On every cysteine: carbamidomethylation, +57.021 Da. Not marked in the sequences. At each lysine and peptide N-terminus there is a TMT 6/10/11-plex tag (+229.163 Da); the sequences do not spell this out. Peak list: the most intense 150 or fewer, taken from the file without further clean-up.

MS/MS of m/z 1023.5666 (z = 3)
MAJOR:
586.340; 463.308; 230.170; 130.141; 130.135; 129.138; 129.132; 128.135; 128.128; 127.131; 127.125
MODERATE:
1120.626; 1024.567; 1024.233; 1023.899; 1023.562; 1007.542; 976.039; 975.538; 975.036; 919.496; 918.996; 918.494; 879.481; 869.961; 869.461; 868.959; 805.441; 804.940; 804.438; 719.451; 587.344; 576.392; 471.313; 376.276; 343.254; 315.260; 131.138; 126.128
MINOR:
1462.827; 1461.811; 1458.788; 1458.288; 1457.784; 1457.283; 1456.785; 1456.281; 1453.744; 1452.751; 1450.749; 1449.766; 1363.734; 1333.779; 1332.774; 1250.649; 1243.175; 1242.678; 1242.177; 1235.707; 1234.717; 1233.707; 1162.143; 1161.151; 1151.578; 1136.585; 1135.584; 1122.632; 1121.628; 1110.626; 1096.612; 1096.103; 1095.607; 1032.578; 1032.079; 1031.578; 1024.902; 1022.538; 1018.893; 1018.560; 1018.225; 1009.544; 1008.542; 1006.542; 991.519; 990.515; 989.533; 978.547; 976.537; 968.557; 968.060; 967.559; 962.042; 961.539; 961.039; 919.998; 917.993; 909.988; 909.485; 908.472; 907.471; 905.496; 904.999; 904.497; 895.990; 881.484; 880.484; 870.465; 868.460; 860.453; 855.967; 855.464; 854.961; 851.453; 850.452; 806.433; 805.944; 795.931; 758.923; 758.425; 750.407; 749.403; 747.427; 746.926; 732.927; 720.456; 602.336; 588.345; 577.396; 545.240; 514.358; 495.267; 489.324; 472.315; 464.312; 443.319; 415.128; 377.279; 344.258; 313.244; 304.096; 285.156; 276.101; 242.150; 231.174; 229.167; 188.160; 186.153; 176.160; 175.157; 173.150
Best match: LQDYTGVEKDEVILQCE[Methyl]ISK (probable)
Formula: C127[13C]12H229N28[15N]3O43S
Calculated monoisotopic mass: 3067.6720 Da
Precursor error: +1.9 ppm
Intensity explained: 87%
Backbone bonds with an ion: 19 of 19
Protein: Titin (Ttn, A2ASS6)
Taxon: Mus musculus
Stretches of unproven order: none
Interpreted peaks: [(126.128, "reporter ion"), (127.125, "reporter ion"), (127.131, "reporter ion"), (128.128, "reporter ion"), (128.135, "reporter ion"), (129.132, "reporter ion"), (129.138, "reporter ion"), (130.135, "reporter ion"), (130.141, "reporter ion"), (131.138, "reporter ion"), (230.170, "intact tag"), (231.174, "intact tag 13C"), (242.150, "internal-LQ"), (276.101, "internal-CE[Methyl]-CO"), (304.096, "internal-CE[Methyl]"), (315.260, "a1"), (343.254, "b1"), (344.258, "b1 13C"), (376.276, "y1"), (377.279, "y1 13C"), (443.319, "a2"), (463.308, "y2"), (464.312, "y2 13C"), (471.313, "b2"), (472.315, "b2 13C"), (495.267, "y6-H2O++"), (545.240, "internal-LQCE[Methyl]"), (576.392, "y3"), (577.396, "y3 13C"), (586.340, "b3"), (587.344, "b3 13C"), (588.345, "b3 13C2"), (602.336, "internal-EKD"), (719.451, "y4"), (720.456, "y4 13C"), (746.926, "b9++"), (747.427, "b9++ 13C"), (749.403, "b4"), (750.407, "b4 13C"), (795.931, "b10-NH3++"), (804.438, "b10++"), (804.940, "b10++ 13C"), (805.441, "b10++ 13C2"), (805.944, "b10++ 13C3"), (850.452, "b5"), (851.453, "b5 13C"), (860.453, "b11-NH3++"), (868.959, "b11++"), (869.461, "b11++ 13C"), (869.961, "b11++ 13C2"), (870.465, "b11++ 13C3"), (879.481, "y5"), (880.484, "y5 13C"), (881.484, "y5 13C2"), (907.471, "b6"), (908.472, "b6 13C"), (909.485, "y19+++"), (918.494, "b12++"), (918.996, "b12++ 13C"), (919.496, "b12++ 13C2"), (919.998, "b12++ 13C3"), (967.559, "y12++"), (968.060, "y12++ 13C"), (968.557, "y12++ 13C2"), (975.036, "b13++"), (975.538, "b13++ 13C"), (976.039, "b13++ 13C2"), (976.537, "b13++ 13C3"), (978.547, "a7"), (990.515, "y6-NH3"), (991.519, "y6-NH3 13C"), (1006.542, "b7"), (1007.542, "y6"), (1008.542, "y6 13C"), (1009.544, "y6 13C2"), (1023.562, "p+++"), (1023.899, "p+++ 13C"), (1024.233, "p+++ 13C2"), (1024.567, "p+++ 13C3"), (1031.578, "b14++"), (1032.079, "b14++ 13C"), (1032.578, "b14++ 13C2"), (1095.607, "b15++"), (1096.103, "b15++ 13C"), (1096.612, "b15++ 13C2"), (1120.626, "y7"), (1121.628, "y7 13C"), (1122.632, "y7 13C2"), (1135.584, "b8"), (1136.585, "b8 13C"), (1233.707, "y8"), (1234.717, "y8 13C"), (1242.177, "y17++"), (1242.678, "y17++ 13C"), (1243.175, "y17++ 13C2"), (1332.774, "y9"), (1333.779, "y9 13C"), (1461.811, "y10")]

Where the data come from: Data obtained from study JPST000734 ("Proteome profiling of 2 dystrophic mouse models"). Source species: Mus musculus. Experimental condition: strain: C57BL/6 background; material: tibialis anterior muscle; health: mixed: healthy and Duchenne muscular dystrophy models; time: 16 weeks of age; multiplexed genotypes: wild type, mdx, mdx52 (3 mice each); fraction: IEF fraction 38. Proteolysis: trypsin. Run on Q Exactive, fragmented with HCD.